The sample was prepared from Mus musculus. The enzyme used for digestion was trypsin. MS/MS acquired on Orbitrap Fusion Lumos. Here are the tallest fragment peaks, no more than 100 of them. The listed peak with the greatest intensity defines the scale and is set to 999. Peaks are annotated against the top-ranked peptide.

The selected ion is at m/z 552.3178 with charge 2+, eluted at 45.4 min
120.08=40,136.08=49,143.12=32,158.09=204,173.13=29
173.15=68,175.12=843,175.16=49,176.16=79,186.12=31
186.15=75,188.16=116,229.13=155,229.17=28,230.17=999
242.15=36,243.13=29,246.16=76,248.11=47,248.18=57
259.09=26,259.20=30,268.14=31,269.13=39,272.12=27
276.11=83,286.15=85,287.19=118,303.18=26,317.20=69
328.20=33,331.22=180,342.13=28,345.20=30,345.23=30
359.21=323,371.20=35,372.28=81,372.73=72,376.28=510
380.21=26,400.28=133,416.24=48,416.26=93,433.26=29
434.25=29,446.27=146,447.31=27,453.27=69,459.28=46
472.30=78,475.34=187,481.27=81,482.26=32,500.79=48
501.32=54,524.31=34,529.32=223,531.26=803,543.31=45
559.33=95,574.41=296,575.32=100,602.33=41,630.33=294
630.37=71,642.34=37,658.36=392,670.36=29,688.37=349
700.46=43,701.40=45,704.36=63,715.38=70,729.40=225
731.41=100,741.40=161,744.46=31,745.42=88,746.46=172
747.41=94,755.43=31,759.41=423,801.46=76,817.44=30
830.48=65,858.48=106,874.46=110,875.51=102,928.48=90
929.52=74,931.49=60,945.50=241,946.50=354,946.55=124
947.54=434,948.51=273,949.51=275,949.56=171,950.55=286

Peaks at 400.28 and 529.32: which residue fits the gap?
A residue mass of 129.04, that of glutamate (E), matches the observed gap of 129.04.

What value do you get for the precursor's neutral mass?
First m/z − 1.00728, then × 2: 1102.621 Da.

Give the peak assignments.
y1 = 175.12, y2 = 246.16, y3 = 345.23, y4 = 446.27, y5 = 575.32, y6 = 704.36, y7 = 817.44, b1 = 287.19, b2 = 400.28, b3 = 529.32, b4 = 658.36, b5 = 759.41, b6 = 858.48, b7 = 929.52, y1-NH3 = 158.09, y2-NH3 = 229.13, y3-NH3 = 328.20, b5-H2O = 741.40, a1 = 259.20, a2 = 372.28, a3 = 501.32, a4 = 630.37, a5 = 731.41, a6 = 830.48, precursor-H2O++ = 543.31, tag ion = 230.17

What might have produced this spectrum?
(tmt)-GLEETVAR
Est. probability: 99%

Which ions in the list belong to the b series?
b1, b2, b3, b4, b5, b6 and b7.

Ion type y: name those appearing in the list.
y1, y2, y3, y4, y5, y6 and y7.

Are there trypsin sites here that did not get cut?
Zero.